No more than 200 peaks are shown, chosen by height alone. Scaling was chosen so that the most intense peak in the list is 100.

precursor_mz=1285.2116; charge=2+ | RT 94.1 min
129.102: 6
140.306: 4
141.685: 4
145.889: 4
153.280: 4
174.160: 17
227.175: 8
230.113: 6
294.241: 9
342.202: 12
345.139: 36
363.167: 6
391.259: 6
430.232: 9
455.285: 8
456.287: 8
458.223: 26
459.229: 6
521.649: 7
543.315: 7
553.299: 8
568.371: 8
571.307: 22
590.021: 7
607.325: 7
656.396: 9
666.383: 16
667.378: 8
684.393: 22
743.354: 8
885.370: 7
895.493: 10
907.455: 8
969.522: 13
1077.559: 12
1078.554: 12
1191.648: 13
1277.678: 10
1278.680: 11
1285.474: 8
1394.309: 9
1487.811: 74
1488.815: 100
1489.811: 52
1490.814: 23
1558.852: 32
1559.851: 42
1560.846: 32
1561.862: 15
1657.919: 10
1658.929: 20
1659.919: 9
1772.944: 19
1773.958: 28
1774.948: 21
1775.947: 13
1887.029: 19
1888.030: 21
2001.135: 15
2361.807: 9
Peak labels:
- y1-H2O, 129.102
- internal LL, 227.175
- b2, 230.113
- internal DLL, 342.202
- b3, 345.139
- a4, 430.232
- internal DLLL, 455.285
- b4, 458.223
- b4 M+1, 459.229
- a5, 543.315
- b5-H2O, 553.299
- b5, 571.307
- a6, 656.396
- b6-H2O, 666.383
- b6, 684.393
- y9, 907.455
- y11, 1077.559
- y11 M+1, 1078.554
- y13, 1277.678
- y13 M+1, 1278.680
- y15, 1487.811
- y15 M+1, 1488.815
- y15 M+2, 1489.811
- y15 M+3, 1490.814
- y16, 1558.852
- y16 M+1, 1559.851
- y16 M+2, 1560.846
- y16 M+3, 1561.862
- y17, 1657.919
- y18, 1772.944
- y18 M+1, 1773.958
- y18 M+2, 1774.948
- y18 M+3, 1775.947
Peptide matches:
1) TQDLLLLDVAPLSLGIETAGGIMTK, probability 0.50
2) TQDILLLDVAPLSLGIETAGGIMTK, probability 0.50
Measured neutral mass: 2568.409 Da

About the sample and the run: The sample originates from Candida albicans. Sample details: strain: SC5314; material: biofilm-derived extracellular vesicles; medium: RPMI 1640 with HEPES; time: 48 h biofilm growth. The protein sample was treated with trypsin for digestion. MS/MS acquired on Q Exactive HF.